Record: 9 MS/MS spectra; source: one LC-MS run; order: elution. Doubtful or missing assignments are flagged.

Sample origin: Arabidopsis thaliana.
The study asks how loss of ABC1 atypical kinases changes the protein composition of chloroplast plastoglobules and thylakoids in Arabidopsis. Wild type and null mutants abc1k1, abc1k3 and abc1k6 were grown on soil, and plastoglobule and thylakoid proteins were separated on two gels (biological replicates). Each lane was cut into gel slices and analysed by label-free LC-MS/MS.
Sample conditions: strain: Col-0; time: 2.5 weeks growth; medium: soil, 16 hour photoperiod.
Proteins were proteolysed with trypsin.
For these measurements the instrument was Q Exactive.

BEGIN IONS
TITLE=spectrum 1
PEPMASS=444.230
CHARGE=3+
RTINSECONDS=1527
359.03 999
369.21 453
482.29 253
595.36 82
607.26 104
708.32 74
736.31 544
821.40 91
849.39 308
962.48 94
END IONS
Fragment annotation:
m/z 595.36: y5
m/z 607.26: b4
m/z 708.32: a5
m/z 736.31: b5
m/z 821.40: a6
m/z 849.39: b6
m/z 962.48: b7
Top hit: FR[Methyl]EC[Carbamidomethyl]ELIHGR (less likely) / FRE[Methyl]C[Carbamidomethyl]ELIHGR (less likely)
The fragments leave the site open.

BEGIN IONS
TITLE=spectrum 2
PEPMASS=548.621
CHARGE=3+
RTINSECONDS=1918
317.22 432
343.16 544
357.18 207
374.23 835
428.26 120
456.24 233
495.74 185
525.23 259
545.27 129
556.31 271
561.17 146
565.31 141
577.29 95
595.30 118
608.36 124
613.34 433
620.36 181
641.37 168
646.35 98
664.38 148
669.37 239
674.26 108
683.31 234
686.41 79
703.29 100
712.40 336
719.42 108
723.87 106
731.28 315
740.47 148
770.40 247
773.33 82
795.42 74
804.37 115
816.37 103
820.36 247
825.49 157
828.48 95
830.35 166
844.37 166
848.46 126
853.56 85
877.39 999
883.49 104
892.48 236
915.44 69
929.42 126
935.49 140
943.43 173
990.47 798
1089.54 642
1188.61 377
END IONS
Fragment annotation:
m/z 317.22: y3
m/z 343.16: b3
m/z 357.18: int ENI
m/z 456.24: b4
m/z 495.74: y10++
m/z 525.23: y5
m/z 545.27: y11++
m/z 683.31: y7
m/z 820.36: y8
m/z 877.39: y9
m/z 990.47: y10
m/z 1089.54: y11
m/z 1188.61: y12
Top hit: VENIVVIGHSAC[Trioxidation]GGIK (highly likely)
Residues whose order the peaks leave open: V1-N3, S10-A11, C12-G13, G14-K16

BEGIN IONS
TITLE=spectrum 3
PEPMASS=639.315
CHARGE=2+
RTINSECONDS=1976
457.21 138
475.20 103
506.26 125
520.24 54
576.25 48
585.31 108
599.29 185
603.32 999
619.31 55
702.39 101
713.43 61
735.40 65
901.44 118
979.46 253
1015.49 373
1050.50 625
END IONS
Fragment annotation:
m/z 457.21: int PPFD
m/z 506.26: y4
m/z 576.25: b5
m/z 585.31: y5-H2O
m/z 603.32: y5
m/z 702.39: y6
m/z 979.46: y8
m/z 1050.50: y9
Top hit: NIANM[Dioxidation]VPPFDK (highly likely)
Residues whose order the peaks leave open: N1-I2, N4-M5, P8-K11

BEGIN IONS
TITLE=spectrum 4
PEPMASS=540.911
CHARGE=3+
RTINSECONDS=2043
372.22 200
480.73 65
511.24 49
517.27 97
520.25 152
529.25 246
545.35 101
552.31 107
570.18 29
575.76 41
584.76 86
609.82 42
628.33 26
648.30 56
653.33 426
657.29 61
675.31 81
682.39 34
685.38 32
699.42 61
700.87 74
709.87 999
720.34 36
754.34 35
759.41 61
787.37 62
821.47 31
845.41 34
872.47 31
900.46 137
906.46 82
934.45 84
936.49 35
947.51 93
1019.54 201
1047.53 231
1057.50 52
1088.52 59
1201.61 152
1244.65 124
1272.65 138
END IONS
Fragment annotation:
m/z 480.73: y7++
m/z 520.25: y8-H2O++
m/z 529.25: y8++
m/z 545.35: y4
m/z 584.76: y9-H2O++
m/z 675.31: y10++
m/z 845.41: y6
m/z 1057.50: y8
Top hit: DGVYEPDFEKLER and an aluminium ion in place of three protons (+23.958 Da), position not fixed by the fragments (about even)

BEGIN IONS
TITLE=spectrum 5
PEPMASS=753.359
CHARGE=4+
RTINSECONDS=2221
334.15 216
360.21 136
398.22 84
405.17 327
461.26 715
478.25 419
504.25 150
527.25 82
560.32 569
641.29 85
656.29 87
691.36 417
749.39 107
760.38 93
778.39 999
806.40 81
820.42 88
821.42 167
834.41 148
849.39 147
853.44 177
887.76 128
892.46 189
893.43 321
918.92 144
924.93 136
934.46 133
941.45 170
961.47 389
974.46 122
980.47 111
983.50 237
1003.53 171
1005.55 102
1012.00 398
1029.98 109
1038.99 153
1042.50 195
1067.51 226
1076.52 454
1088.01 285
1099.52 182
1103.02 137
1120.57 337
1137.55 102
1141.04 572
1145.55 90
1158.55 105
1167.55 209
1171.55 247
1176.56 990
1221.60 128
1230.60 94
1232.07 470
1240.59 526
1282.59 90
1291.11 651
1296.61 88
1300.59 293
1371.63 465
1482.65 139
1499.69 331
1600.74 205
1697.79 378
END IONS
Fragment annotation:
m/z 334.15: int SM[Oxidation]V
m/z 527.25: int PTQAE
m/z 656.29: int PTQAEE
m/z 961.47: y16++
m/z 983.50: y8
m/z 1012.00: y17++
m/z 1067.51: y18-H2O++
m/z 1076.52: y18++
m/z 1141.04: y19++
m/z 1167.55: y20-H2O++
m/z 1176.56: y20++
m/z 1232.07: y21-NH3++
m/z 1240.59: y21++
m/z 1282.59: y22-NH3++
m/z 1291.11: y22++
Top hit: AFNPTQAEETYSM[Oxidation]VTANRFWSQIFGV (more likely than not) / AFNPTQAEETYSMVTANRFW[Oxidation]SQIFGV (less likely)
The fragments leave the site open.
Protein match: Photosystem II D2 protein (psbD, P56761); Position in protein: 235-260

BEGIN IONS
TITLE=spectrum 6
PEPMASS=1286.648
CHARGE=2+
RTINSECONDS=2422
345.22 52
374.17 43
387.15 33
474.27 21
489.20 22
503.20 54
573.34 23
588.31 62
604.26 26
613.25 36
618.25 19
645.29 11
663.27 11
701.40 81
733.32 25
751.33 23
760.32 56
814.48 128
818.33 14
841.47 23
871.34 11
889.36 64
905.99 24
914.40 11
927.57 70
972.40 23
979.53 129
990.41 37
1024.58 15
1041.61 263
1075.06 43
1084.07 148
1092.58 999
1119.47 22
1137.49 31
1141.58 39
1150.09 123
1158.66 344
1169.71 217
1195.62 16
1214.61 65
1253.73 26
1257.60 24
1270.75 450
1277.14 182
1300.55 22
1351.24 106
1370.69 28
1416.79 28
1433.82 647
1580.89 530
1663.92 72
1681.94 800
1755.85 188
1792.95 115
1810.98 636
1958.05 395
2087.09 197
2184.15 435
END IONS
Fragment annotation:
m/z 387.15: b4
m/z 474.27: y4
m/z 588.31: y5
m/z 604.26: int PEFET
m/z 613.25: b6
m/z 701.40: y6
m/z 760.32: b7
m/z 814.48: y7
m/z 841.47: y14++
m/z 871.34: b8-H2O
m/z 889.36: b8
m/z 905.99: y15++
m/z 927.57: y8
m/z 972.40: b9-H2O
m/z 979.53: y16++
m/z 990.41: b9
m/z 1024.58: y9-NH3
m/z 1041.61: y9
m/z 1084.07: y18-NH3++
m/z 1092.58: y18++
m/z 1119.47: b10-H2O
m/z 1137.49: b10
m/z 1141.58: y19-NH3++
m/z 1150.09: y19++
m/z 1169.71: y10
m/z 1214.61: y20++
m/z 1253.73: y11-NH3
m/z 1270.75: y11
m/z 1277.14: prec-NH3++
m/z 1300.55: b11
m/z 1416.79: y12-NH3
m/z 1433.82: y12
m/z 1580.89: y13
m/z 1663.92: y14-H2O
m/z 1681.94: y14
m/z 1792.95: y15-H2O
m/z 1810.98: y15
m/z 1958.05: y16
m/z 2087.09: y17
m/z 2184.15: y18
Top hit: AAEDPEFETFYTKNILLNEGIR with an M+2 precursor (almost certain)
Protein match: Photosystem II D2 protein (psbD, P56761); Position in protein: 306-327; Residues whose order the peaks leave open: E19-R22

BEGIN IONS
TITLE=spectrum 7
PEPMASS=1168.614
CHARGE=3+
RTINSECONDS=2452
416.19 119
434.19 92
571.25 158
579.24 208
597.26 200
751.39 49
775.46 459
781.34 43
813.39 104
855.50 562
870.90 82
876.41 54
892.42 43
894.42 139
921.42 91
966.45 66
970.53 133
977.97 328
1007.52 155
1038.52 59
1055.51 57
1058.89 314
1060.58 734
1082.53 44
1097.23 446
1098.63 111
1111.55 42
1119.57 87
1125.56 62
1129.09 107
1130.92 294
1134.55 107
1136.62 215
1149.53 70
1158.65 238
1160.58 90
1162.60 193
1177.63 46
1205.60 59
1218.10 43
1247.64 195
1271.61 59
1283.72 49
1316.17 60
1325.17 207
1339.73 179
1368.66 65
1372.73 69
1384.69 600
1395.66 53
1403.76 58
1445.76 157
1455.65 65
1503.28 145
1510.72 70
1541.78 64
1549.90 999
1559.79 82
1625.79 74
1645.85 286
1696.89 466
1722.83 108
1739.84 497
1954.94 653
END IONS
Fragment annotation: -
Top hit: no confident match

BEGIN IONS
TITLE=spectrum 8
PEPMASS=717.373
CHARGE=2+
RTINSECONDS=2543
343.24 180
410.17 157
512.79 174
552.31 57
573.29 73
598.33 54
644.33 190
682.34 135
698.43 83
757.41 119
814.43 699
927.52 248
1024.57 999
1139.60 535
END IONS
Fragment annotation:
m/z 410.17: b3
m/z 512.79: y10++
m/z 573.29: y5
m/z 644.33: y6
m/z 757.41: y7
m/z 814.43: y8
m/z 927.52: y9
m/z 1024.57: y10
m/z 1139.60: y11
Top hit: FFDPLGLAS[Formyl]DPVK (highly likely)
Protein match: Chlorophyll a-b binding protein CP29.2, chloroplastic (LHCB4.2, Q9XF88); Position in protein: 219-231; Residues whose order the peaks leave open: S9-K13

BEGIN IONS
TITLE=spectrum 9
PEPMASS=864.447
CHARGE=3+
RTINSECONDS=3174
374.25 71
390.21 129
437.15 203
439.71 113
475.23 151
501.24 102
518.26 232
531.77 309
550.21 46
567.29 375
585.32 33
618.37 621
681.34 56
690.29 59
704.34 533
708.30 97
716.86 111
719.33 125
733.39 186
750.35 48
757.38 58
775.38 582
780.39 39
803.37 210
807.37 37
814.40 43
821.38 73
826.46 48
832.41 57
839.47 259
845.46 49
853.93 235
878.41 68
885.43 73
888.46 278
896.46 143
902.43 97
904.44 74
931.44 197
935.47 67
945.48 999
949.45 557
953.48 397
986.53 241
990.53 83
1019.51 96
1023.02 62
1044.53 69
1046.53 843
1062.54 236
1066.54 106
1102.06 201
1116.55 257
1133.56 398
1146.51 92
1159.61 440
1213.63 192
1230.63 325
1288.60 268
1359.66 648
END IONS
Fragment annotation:
m/z 437.15: b3
m/z 501.24: y5-NH3
m/z 518.26: y5
m/z 690.29: b6-H2O
m/z 704.34: y6
m/z 708.30: b6
m/z 775.38: y7
m/z 803.37: b7-H2O
m/z 821.38: b7
m/z 878.41: b8
m/z 888.46: y8
m/z 931.44: b9-H2O
m/z 945.48: y9
m/z 949.45: b9
m/z 1044.53: b10-H2O
m/z 1046.53: y10
m/z 1062.54: b10
m/z 1133.56: b11
m/z 1159.61: y11
m/z 1213.63: y12-NH3
m/z 1230.63: y12
Top hit: W[Dioxidation]AM[Oxidation]LGTLGAIAVEALTGIAWQDAGK (highly likely)
Residues whose order the peaks leave open: W1-M3, L4-T6, V12-E13, Q21-K25